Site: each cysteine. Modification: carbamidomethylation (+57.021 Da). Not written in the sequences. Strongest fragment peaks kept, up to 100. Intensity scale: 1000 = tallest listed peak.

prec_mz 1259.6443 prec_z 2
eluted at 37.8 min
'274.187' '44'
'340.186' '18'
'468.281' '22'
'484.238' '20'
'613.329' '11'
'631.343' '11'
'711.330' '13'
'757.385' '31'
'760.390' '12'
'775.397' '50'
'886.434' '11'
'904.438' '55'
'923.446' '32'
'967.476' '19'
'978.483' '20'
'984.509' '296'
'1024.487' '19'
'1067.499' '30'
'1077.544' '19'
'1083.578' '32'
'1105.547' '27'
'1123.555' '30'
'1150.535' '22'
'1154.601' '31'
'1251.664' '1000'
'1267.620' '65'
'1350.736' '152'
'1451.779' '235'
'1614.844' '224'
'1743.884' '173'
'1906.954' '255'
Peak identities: 274.19 y2, 631.34 y5, 984.51 y9, 1083.58 y10, 1154.60 y11, 1251.66 y12, 1350.74 y13, 1451.78 y14, 1614.84 y15, 1743.88 y16, 1906.95 y17, 484.24 b5, 775.40 b7, 904.44 b8, 1067.50 b9, 1267.62 b11, 613.33 y5-H2O, 967.48 y9-NH3, 757.39 b7-H2O, 886.43 b8-H2O, 1150.54 b10-H2O, 340.19 int. PLE, 468.28 int. PLEK, 760.39 int. PLEKYE
Peptide call: GSPLEKYEYTVPAVPGAQEIDVR [99%]
Modifications: none; Chemical formula: C113H176N28O37; Calculated mass: 2517.2751 Da; Precursor error: -0.4 ppm; Intensity explained: 95%; Bond coverage: 12 of 22; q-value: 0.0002; Source protein: Enoyl reductase (ER) domain-containing protein (PPAR00522_LOCUS15430, A0A7S0VAU5); Measured neutral mass: 2517.274 Da; Order not shown by the fragments: G1-E5, P15-Q18, E19-D21, V22-R23

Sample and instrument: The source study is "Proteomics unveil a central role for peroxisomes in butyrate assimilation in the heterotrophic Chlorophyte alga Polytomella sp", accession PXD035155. The biological material was derived from Polytomella sp. SAG 198.80. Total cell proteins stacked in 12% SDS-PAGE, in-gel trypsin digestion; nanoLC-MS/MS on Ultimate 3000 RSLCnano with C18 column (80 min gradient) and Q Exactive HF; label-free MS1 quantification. Conditions of this sample: strain: SAG 198.80; material: cells; medium: HBP medium with butyrate (1 gC/L); time: exponential growth phase. Protease used: trypsin. Instrument | Q Exactive HF.